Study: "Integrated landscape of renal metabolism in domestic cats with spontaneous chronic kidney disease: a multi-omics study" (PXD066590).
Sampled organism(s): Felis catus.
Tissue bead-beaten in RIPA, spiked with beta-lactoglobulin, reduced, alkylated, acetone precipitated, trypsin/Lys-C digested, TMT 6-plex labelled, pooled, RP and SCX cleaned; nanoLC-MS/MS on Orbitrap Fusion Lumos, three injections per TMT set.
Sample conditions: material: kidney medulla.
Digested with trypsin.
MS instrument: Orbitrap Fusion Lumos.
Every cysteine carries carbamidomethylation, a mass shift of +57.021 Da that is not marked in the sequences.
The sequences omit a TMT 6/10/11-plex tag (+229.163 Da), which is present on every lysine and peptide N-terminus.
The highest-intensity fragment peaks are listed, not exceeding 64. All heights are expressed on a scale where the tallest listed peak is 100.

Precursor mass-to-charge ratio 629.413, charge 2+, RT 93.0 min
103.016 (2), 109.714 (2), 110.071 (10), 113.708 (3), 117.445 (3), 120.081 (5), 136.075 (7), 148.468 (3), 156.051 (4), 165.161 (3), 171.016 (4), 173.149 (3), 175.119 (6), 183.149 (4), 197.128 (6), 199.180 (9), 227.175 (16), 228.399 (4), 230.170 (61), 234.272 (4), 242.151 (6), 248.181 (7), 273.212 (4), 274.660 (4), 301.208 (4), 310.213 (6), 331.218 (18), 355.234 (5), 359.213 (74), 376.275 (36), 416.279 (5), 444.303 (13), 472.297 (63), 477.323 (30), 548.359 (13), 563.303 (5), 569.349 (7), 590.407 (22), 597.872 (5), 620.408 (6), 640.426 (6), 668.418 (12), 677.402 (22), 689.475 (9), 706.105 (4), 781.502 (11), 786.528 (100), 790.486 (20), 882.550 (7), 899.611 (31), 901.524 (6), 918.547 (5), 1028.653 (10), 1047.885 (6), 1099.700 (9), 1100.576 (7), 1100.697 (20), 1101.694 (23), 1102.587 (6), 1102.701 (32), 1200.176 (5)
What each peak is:
ion	m/z
internal-PV	197.128
cleaved tag	230.170
internal-LPV	310.213
a1	331.218
b1	359.213
y1	376.275
a2	444.303
b2	472.297
y2	477.323
b3	569.349
y3	590.407
prec-H2O++	620.408
a4	640.426
b4	668.418
y4	689.475
b5	781.502
y5	786.528
b6	882.550
y6	899.611
First choice: ELPVLTK (99%)
Theoretical neutral mass: 1256.8110 Da
Bond coverage: 6 of 6
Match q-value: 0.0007
Protein: Xaa-Arg dipeptidase (PM20D2, A0ABI7XM68)
Residues: 279-285
Observed mass: 1256.811 Da
Residues the ladder does not order: none